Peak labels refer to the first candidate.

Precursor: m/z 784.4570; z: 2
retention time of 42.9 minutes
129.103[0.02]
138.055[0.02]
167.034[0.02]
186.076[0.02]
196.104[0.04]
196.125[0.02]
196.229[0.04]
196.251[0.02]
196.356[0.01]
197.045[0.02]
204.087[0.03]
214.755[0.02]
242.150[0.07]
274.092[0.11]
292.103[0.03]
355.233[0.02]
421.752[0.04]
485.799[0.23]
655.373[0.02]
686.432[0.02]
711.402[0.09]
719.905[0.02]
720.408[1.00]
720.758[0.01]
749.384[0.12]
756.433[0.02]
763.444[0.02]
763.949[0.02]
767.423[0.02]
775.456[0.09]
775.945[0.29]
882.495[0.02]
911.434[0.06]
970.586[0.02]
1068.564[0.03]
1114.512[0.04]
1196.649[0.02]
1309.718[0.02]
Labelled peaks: {"129.103": "y1-H2O", "242.150": "b2", "355.233": "b3", "485.799": "y9++", "655.373": "y12-NH3++", "686.432": "y6", "711.402": "b13++", "775.456": "prec-H2O++", "775.945": "prec-NH3++", "970.586": "y9", "1196.649": "y11-NH3", "1309.718": "y12-NH3"}
Likeliest peptide: IQLQDAGRIAAQRK (90%)
Modifications: none | Precursor mass error: +2.6 ppm | Share of listed intensity explained: 33% | Bond coverage: 5 of 13 | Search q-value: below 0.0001 | Neutral mass: 1566.899 Da | Order taken from the database: I1-Q2, Q4-D5, A6-R8, I9-R13

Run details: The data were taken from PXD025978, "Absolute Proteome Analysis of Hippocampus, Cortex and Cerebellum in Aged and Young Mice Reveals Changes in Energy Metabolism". The sample originates from Mus musculus. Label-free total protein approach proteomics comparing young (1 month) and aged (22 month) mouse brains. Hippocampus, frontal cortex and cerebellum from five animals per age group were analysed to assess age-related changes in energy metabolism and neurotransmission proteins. Experimental condition: strain: C57BL/10J; extract: SDS lysate, MED FASP LysC and trypsin digest. Digestion was done with trypsin. Measured on Q Exactive HF (HCD).